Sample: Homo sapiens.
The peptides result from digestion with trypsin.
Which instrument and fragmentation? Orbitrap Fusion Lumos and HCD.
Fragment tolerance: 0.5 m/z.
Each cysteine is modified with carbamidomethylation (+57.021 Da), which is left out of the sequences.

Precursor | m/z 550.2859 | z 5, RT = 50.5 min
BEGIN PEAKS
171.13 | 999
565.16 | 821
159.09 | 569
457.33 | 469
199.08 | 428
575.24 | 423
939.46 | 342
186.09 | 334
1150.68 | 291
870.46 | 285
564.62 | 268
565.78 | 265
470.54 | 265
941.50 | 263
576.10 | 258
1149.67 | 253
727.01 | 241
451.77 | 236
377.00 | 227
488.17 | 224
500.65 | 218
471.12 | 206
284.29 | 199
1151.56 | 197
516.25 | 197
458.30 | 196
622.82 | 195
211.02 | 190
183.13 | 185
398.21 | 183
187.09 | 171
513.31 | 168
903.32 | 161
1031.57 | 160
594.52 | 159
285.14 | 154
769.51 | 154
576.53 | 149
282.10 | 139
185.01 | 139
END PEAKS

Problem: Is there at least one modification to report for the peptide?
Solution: No.

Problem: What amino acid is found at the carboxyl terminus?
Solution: It is lysine (K).

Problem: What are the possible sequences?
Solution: GKVLIDIREYWMDPEGEMKPGRK (very strong)

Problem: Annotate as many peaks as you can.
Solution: 159.09 is immonium W; 186.09 is b2; 398.21 is b4; 451.77 is y8++; 457.33 is y4; 458.30 is y4 M+1; 516.25 is y9++; 565.16 is y10++; 575.24 is y14+++; 594.52 is b10++; 1031.57 is y9

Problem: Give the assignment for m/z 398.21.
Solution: m/z 398.21 is due to b4, that is, the first 4 residues (GKVL), charge 1+.

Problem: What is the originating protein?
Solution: Activated RNA polymerase II transcriptional coactivator p15 (SUB1, P53999), residues 79 to 101.

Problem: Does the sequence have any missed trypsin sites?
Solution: 3; cleavage was missed after K2, R8 and R22.